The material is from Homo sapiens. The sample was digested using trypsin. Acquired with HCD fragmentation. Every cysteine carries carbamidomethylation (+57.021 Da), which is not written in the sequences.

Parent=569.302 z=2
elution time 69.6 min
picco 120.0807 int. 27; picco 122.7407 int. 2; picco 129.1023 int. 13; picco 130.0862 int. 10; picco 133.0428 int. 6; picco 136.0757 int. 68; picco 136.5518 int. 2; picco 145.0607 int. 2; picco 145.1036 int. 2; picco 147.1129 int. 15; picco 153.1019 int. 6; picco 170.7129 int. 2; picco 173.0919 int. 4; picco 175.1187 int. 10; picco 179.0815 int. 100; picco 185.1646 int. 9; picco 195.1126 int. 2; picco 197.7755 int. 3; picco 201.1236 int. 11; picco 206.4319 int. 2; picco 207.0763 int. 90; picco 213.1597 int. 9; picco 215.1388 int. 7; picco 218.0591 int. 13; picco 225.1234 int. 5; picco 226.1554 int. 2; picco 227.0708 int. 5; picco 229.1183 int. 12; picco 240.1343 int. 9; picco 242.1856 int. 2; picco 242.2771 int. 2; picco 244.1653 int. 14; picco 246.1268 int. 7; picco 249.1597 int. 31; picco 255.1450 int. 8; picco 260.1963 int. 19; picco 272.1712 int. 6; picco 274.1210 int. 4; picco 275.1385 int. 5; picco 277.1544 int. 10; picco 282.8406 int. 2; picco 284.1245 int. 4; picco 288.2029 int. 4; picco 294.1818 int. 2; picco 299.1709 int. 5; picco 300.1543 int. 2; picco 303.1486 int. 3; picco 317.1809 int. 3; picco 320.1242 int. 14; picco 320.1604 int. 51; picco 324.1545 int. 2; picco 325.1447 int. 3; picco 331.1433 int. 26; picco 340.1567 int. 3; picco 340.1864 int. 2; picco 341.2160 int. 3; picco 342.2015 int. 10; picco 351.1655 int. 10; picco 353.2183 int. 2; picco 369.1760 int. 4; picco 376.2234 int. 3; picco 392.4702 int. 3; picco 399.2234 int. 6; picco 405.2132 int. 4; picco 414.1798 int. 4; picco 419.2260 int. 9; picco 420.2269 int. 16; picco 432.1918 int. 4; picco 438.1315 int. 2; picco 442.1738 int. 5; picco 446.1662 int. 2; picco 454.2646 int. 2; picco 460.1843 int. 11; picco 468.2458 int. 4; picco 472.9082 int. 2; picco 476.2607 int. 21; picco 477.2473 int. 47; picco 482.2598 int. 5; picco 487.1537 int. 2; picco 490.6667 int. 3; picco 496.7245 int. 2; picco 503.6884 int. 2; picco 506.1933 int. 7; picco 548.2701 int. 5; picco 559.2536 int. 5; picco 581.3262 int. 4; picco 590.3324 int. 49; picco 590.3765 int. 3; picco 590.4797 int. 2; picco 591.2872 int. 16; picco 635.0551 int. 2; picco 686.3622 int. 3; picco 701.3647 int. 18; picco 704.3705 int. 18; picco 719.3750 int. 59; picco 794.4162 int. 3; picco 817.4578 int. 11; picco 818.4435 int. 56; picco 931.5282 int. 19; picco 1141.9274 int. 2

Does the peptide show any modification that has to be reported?
Yep: carbamylation on the N-terminus.

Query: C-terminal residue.
Lysine (K).

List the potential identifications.
[Carbamyl]-YLVELGCIK
Probability: 0.99

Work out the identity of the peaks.
129.1023 (y1-H2O), 130.0862 (y1-NH3), 133.0428 (imm. C(cam)), 136.0757 (imm. Y), 147.1129 (y1), 179.0815 (a1), 185.1646 (internal-LV-CO), 201.1236 (internal-VE-CO), 207.0763 (b1), 213.1597 (internal-LV), 218.0591 (internal-GC), 229.1183 (internal-VE), 242.1856 (y2-H2O), 246.1268 (internal-CI-CO), 260.1963 (y2), 274.1210 (internal-CI), 300.1543 (internal-ELG), 320.1604 (b2), 331.1433 (internal-LGC), 342.2015 (internal-LVE), 399.2234 (internal-VELG), 419.2260 (b3), 420.2269 (y3), 460.1843 (internal-ELGC), 477.2473 (y4), 548.2701 (b4), 590.3324 (y5), 701.3647 (y6-H2O), 719.3750 (y6), 818.4435 (y7), 931.5282 (y8)